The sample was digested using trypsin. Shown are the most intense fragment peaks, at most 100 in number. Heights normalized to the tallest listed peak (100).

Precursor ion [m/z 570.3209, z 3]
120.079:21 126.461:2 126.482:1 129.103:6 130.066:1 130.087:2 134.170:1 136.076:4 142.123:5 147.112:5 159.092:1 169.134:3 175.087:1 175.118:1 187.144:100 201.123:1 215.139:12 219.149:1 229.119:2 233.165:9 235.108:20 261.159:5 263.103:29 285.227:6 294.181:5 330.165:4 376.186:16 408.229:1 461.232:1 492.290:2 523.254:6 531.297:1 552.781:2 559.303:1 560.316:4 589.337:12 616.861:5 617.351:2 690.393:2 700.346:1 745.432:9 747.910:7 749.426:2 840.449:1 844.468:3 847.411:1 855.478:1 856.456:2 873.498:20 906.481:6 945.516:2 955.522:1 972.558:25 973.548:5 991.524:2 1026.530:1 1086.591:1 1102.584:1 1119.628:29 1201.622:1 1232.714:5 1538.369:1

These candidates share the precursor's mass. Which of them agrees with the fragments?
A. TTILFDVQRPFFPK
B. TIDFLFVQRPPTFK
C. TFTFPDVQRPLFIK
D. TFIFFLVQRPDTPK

B, which is TIDFLFVQRPPTFK. How many b and y ions match? 1 for A, 14 for B, 1 for C and 1 for D.

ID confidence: 0.99
Assigned peaks: 187.144: a2, 1119.628: y9, 263.103: DF internal, 972.558: y8, 120.079: imm F, 873.498: y7, 235.108: DF-CO internal, 376.186: IDF internal, 589.337: y5, 215.139: b2, 745.432: y6, 233.165: FL-CO internal, 747.910: y12²⁺, 523.254: DFLF internal, 129.103: y1-H2O, 147.112: y1, 261.159: FL internal, 1232.714: y10, 616.861: y10²⁺, 294.181: y2, 330.165: b3, 560.316: y9²⁺, 856.456: y7-NH3, 130.087: y1-NH3, 690.393: y11²⁺, 229.119: ID internal, 855.478: y7-H2O, 201.123: ID-CO internal, 955.522: y8-NH3, 408.229: FLF internal